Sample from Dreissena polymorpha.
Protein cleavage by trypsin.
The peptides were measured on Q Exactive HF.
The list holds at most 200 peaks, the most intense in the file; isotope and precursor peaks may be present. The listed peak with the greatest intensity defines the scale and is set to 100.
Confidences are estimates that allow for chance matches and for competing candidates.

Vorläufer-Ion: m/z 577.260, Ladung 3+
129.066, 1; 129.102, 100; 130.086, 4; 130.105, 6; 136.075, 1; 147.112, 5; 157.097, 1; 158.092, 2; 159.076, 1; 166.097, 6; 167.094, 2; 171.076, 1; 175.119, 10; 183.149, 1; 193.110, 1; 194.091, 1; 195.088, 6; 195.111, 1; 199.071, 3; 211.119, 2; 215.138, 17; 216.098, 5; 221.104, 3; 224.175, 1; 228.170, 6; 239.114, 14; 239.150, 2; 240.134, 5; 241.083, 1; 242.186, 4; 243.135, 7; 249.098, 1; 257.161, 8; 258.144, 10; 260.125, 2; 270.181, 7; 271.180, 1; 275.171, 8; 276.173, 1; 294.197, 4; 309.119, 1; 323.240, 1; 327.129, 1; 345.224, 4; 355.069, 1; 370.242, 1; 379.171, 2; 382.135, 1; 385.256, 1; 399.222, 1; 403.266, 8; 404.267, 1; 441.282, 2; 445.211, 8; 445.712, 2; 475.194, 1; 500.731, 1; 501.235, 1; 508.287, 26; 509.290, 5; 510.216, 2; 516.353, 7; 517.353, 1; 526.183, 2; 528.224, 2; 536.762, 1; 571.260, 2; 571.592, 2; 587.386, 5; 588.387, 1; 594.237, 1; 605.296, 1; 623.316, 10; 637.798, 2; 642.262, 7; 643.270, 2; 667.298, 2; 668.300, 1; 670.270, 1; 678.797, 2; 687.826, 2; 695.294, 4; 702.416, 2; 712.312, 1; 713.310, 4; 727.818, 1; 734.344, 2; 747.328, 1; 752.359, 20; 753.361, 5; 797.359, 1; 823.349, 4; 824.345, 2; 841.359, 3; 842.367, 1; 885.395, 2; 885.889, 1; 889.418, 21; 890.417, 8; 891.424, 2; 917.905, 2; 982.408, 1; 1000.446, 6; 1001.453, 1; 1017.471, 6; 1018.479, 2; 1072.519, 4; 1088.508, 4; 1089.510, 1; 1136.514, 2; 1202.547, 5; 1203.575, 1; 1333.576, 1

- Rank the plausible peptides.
  HTGTMNAQHEDYGIR
Est. probability: 0.99

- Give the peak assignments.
  y1+ 175.119
y3+ 345.224
y4+ 508.287
y5+ 623.316
y6+ 752.359
y7+ 889.418
y7++ 445.211
y8+ 1017.471
y9+ 1088.508
y10+ 1202.547
y11+ 1333.576
y11++ 667.298
b2+ 239.114
b5+ 528.224
b6+ 642.262
b7+ 713.310
b8+ 841.359
y1-NH3+ 158.092
y2-NH3+ 271.180
y5-H2O+ 605.296
y6-H2O+ 734.344
y8-NH3+ 1000.446
y8-NH3++ 500.731
b2-H2O+ 221.104
b4-H2O+ 379.171
b5-H2O+ 510.216
b7-H2O+ 695.294
b8-H2O+ 823.349
a2+ 211.119
precursor-H2O+++ 571.260
int(TGT) 260.125
int(HED) 382.135
imm. Y 136.075
y7++ isotope 445.712
y8-NH3++ isotope 501.235
y4+ isotope 509.290
precursor-H2O+++ isotope 571.592
b6+ isotope 643.270
y6+ isotope 753.361
b8-H2O+ isotope 824.345
b8+ isotope 842.367
y7+ isotope 890.417
y7+ 2nd isotope 891.424
y8-NH3+ isotope 1001.453
y8+ isotope 1018.479
y9+ isotope 1089.510

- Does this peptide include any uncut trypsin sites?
  The peptide contains none.

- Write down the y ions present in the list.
  y1, y3, y4, y5, y6, y7, y8, y9, y10 and y11.